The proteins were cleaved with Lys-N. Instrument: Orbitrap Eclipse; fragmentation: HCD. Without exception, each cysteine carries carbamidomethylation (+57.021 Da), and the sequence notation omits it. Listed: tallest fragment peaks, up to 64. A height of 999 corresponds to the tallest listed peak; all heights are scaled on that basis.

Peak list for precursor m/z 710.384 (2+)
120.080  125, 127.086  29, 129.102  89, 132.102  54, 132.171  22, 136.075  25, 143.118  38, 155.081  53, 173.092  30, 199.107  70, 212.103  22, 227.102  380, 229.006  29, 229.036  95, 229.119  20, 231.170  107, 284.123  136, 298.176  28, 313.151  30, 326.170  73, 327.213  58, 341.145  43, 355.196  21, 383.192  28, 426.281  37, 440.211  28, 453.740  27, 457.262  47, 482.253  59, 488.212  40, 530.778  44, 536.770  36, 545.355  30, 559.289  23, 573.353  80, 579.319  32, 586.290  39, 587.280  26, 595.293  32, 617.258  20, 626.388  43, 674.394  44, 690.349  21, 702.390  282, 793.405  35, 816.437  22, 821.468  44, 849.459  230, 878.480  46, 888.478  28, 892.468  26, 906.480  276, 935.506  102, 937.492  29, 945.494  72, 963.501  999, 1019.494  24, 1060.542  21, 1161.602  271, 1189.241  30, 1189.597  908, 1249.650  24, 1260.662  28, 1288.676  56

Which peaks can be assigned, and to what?
| m/z | ion |
|---|---|
| 132.102 | y_1 |
| 231.170 | y_2 |
| 457.262 | y_4 |
| 1249.650 | y_11 |
| 327.213 | b_3 |
| 426.281 | b_4 |
| 573.353 | b_5 |
| 702.390 | b_6 |
| 849.459 | b_7 |
| 906.480 | b_8 |
| 453.740 | b_8++ |
| 963.501 | b_9 |
| 482.253 | b_9++ |
| 1060.542 | b_10 |
| 530.778 | b_10++ |
| 1189.597 | b_11 |
| 595.293 | b_11++ |
| 1288.676 | b_12 |
| 888.478 | b_8-H2O |
| 945.494 | b_9-H2O |
| 586.290 | b_11-H2O++ |
| 143.118 | a_2 |
| 545.355 | a_5 |
| 674.394 | a_6 |
| 821.468 | a_7 |
| 878.480 | a_8 |
| 935.506 | a_9 |
| 1161.602 | a_11 |
| 1260.662 | a_12 |
| 127.086 | int. GP-CO |
| 155.081 | int. GP |
| 199.107 | int. PE-CO |
| 212.103 | int. GGP |
| 227.102 | int. PE |
| 229.119 | int. EV |
| 284.123 | int. GPE |
| 326.170 | int. PEV |
| 341.145 | int. GGPE |
| 383.192 | int. GPEV |
| 120.080 | F immonium |

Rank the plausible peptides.
AVRVFEFGGPEVL
Confidence in the match: 0.99

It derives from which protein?
Quinone oxidoreductase (CRYZ, Q08257), residues 10 to 22.

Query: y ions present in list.
y1, y2, y4 and y11.

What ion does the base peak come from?
m/z 963.501 is identified as b_9, representing the first 9 residues (AVRVFEFGG), charge 1+.

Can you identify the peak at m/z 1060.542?
m/z 1060.542 is b_10: the first 10 residues (AVRVFEFGGP), charge 1+.